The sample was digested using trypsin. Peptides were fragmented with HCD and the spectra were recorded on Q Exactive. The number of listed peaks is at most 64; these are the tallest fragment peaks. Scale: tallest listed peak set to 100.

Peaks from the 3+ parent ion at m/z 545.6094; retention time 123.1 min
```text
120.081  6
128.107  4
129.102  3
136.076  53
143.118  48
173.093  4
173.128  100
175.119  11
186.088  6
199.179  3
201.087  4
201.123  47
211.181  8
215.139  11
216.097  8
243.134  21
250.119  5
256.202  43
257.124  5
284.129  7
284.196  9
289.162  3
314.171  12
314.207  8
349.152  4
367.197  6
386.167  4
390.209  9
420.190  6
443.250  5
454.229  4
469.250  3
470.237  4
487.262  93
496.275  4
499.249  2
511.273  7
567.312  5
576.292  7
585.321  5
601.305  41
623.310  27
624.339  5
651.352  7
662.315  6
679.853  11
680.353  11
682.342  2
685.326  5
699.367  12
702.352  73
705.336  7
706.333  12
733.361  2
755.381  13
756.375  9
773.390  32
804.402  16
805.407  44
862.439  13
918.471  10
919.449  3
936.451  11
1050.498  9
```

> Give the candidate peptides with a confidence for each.
SIIEAANYATNPTNR, very high

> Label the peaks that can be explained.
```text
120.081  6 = ?
128.107  4 = ?
129.102  3 = ?
136.076  53 = Y immonium
143.118  48 = ?
173.093  4 = internal AT
173.128  100 = a2
175.119  11 = y1
186.088  6 = internal AN
199.179  3 = ?
201.087  4 = internal EA
201.123  47 = b2
211.181  8 = ?
215.139  11 = internal IE-CO
216.097  8 = internal TN
243.134  21 = internal IE
250.119  5 = ?
256.202  43 = ?
257.124  5 = internal AAN
284.129  7 = ?
284.196  9 = ?
289.162  3 = y2
314.171  12 = internal IEA
314.207  8 = b3
349.152  4 = internal ANY
367.197  6 = ?
386.167  4 = internal EAAN
390.209  9 = y3
420.190  6 = internal AANY
443.250  5 = b4
454.229  4 = ?
469.250  3 = y4-H2O
470.237  4 = y4-NH3
487.262  93 = y4
496.275  4 = b5-H2O
499.249  2 = ?
511.273  7 = ?
567.312  5 = b6-H2O
576.292  7 = ?
585.321  5 = b6
601.305  41 = y5
623.310  27 = ?
624.339  5 = ?
651.352  7 = ?
662.315  6 = ?
679.853  11 = ?
680.353  11 = ?
682.342  2 = b7-NH3
685.326  5 = y6-NH3
699.367  12 = b7
702.352  73 = y6
705.336  7 = ?
706.333  12 = ?
733.361  2 = ?
755.381  13 = y7-H2O
756.375  9 = ?
773.390  32 = y7
804.402  16 = ?
805.407  44 = ?
862.439  13 = ?
918.471  10 = ?
919.449  3 = ?
936.451  11 = y8
1050.498  9 = y9
```

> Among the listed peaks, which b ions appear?
b2, b3, b4, b6 and b7.

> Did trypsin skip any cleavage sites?
None.

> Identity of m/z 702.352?
That peak, m/z 702.352, is y6: the last 6 residues (TNPTNR), charge 1+.

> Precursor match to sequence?
A theoretical m/z of 545.6093 puts the error at +0.2 ppm.